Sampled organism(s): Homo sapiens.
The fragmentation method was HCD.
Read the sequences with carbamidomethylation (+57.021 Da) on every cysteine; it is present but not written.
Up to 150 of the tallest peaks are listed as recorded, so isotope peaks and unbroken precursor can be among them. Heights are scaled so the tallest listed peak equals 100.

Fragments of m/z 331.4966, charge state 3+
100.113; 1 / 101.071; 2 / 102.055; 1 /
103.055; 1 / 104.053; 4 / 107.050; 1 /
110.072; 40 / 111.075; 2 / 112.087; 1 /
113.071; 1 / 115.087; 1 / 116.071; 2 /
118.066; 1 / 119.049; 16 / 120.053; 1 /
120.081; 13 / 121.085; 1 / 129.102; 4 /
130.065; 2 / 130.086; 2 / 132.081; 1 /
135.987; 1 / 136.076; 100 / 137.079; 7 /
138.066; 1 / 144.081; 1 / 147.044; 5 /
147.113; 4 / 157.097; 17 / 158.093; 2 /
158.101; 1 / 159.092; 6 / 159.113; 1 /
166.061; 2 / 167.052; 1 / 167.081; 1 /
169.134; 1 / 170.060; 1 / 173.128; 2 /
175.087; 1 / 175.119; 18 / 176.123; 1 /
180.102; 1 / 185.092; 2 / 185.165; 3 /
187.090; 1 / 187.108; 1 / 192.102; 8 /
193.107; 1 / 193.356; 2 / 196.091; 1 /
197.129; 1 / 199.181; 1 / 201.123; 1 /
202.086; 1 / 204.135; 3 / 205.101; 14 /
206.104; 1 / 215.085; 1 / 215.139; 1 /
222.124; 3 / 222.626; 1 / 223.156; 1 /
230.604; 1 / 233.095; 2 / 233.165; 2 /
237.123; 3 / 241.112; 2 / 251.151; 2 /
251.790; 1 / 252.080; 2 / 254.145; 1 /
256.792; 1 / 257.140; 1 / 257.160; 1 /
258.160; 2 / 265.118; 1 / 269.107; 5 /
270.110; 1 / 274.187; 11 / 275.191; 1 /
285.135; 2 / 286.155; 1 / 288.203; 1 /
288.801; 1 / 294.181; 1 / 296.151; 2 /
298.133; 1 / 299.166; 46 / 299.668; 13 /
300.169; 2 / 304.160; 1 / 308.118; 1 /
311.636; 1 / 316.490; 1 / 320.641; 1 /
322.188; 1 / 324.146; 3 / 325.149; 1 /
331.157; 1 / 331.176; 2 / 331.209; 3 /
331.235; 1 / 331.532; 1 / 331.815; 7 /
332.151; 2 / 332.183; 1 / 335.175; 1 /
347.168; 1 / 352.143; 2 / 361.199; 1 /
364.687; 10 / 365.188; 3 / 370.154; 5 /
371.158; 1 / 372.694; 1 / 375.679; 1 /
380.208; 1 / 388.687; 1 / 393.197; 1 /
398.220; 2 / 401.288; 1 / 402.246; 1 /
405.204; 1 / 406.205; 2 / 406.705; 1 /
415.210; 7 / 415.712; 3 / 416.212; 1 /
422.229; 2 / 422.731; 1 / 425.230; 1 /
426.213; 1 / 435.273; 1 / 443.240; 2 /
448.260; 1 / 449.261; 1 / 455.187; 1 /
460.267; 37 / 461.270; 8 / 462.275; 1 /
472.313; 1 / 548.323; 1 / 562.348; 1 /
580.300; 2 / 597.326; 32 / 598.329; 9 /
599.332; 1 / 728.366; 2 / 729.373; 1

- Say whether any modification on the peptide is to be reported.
  Negative.

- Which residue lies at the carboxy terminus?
  That is arginine (R).

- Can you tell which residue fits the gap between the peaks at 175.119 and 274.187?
  A gap of 99.068 fits valine (V), residue mass 99.068.

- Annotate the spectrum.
  175.119 y1 +R, 274.187 y2 +V, 460.267 y3 +W, 597.326 y4 +H, 299.166 y4(2+), 728.366 y5 +M, 364.687 y5(2+), 415.210 y6(2+) +T, 265.118 b2 +YT, 158.093 y1-NH3, 257.160 y2-NH3, 443.240 y3-NH3, 222.124 y3-NH3(2+), 580.300 y4-NH3, 406.205 y6-H2O(2+), 237.123 a2, 205.101 internal-TM-CO, 215.085 internal-TM-H2O, 233.095 internal-TM, 241.112 internal-MH-CO, 258.160 internal-WV-CO, 269.107 internal-MH, 286.155 internal-WV, 296.151 internal-HW-CO, 324.146 internal-HW, 352.143 internal-TMH-H2O, 370.154 internal-TMH, 455.187 internal-MHW, 104.053 immonium M, 110.072 immonium H, 112.087 immonium R-NH3, 136.076 immonium Y, 159.092 immonium W, 111.075 immonium H iso1, 137.079 immonium Y iso1, 176.123 y1 iso1, 206.104 internal-TM-CO iso1, 222.626 y3-NH3(2+) iso1, 270.110 internal-MH iso1, 275.191 y2 iso1, 299.668 y4(2+) iso1, 300.169 y4(2+) iso2, 325.149 internal-HW iso1, 365.188 y5(2+) iso1, 371.158 internal-TMH iso1, 406.705 y6-H2O(2+) iso1, 415.712 y6(2+) iso1, 416.212 y6(2+) iso2, 461.270 y3 iso1, 462.275 y3 iso2, 598.329 y4 iso1, 599.332 y4 iso2, 729.373 y5 iso1

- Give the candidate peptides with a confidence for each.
  YTMHWVR 99%

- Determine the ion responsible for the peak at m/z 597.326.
  The peak at m/z 597.326 belongs to y4, i.e. the last 4 residues (HWVR), charge 1+.